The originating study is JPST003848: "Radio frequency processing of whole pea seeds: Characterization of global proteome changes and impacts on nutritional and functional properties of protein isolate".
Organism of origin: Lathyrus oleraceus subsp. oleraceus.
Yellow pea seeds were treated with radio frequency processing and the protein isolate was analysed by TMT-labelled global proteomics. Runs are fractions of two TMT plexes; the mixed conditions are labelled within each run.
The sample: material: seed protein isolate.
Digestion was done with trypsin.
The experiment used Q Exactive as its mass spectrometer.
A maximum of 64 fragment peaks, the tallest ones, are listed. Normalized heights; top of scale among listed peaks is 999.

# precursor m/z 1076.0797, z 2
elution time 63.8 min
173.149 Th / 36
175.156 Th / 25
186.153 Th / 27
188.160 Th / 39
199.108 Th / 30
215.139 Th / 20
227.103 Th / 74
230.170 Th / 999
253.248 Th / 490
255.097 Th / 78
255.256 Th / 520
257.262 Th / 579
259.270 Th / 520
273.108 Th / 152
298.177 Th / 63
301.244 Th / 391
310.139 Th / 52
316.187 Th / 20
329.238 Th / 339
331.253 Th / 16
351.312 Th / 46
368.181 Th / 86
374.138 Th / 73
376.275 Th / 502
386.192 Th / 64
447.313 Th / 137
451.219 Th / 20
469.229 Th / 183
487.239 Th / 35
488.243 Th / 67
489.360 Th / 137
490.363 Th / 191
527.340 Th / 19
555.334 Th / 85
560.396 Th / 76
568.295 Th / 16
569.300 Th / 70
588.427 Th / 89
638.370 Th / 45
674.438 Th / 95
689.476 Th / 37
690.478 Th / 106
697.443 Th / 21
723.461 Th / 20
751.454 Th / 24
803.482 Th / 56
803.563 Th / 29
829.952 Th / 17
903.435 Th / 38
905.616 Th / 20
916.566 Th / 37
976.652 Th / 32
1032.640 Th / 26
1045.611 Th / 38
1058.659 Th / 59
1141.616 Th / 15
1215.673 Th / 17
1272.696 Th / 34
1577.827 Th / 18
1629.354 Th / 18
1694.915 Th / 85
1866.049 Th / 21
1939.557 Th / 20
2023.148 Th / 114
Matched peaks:
y1 +K[TMT6plex] 376.275
y2 +A 447.313
y3 +L 560.396
y4 +N 674.438
y5 +E 803.482
y6 +L 916.566
y7 +E 1045.611
b1 +[TMT6plex]-V 329.238
b3 +PE 555.334
y9-CH4SO 1215.673
y10-CH4SO 1272.696
b4-CH4SO 638.370
b5-CH4SO 751.454
a1 301.244
a3 527.340
internal PEM[Oxidation] 374.138
intact tag 230.170
Best match: [TMT6plex]-VPEM[Oxidation]IGM[Oxidation]SELENLAK[TMT6plex] (confidence 99%)
Mods: a TMT 6/10/11-plex tag on the N-terminus, oxidation on M4, oxidation on M7 and a TMT 6/10/11-plex tag on K15
Chemical formula: C87[13C]8H161N19[15N]2O30S2
Calculated monoisotopic mass: 2150.1369 Da
Precursor mass error: +3.7 ppm
Matched intensity: 40%
Backbone bonds with an ion: 9 of 14
Precursor neutral mass: 2150.145 Da